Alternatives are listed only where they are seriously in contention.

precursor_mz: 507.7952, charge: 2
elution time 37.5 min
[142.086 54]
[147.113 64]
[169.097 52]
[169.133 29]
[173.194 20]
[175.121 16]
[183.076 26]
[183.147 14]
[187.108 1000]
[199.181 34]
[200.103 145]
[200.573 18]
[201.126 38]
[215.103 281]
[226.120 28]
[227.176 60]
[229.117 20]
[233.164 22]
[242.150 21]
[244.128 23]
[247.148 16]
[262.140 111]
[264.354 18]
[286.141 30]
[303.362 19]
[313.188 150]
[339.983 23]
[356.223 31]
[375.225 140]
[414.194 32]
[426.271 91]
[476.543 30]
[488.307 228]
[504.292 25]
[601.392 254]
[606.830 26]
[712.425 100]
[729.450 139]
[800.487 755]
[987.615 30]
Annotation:
187.11  a2
800.49  y7
215.10  b2
601.39  y5
488.31  y4
313.19  int. AQI
200.10  int. AQ
375.23  y3
729.45  y6
262.14  y2
712.43  y6-NH3
426.27  int. AQIL
147.11  y1
227.18  int. IL
199.18  int. IL-CO
414.19  b4
356.22  y6-H2O²⁺
286.14  b3
244.13  y2-H2O
242.15  int. QI
229.12  int. LD
Peptide call: DVAQILLDK (0.99)
Mass error: +0.1 ppm
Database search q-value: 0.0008
From protein: Probable alpha,alpha-trehalose-phosphate synthase [UDP-forming] 7 (TPS7, Q9LMI0)
Location: 119-127
Order taken from the database: D1-V2

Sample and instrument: Organism of origin: Arabidopsis thaliana. Digestion: trypsin.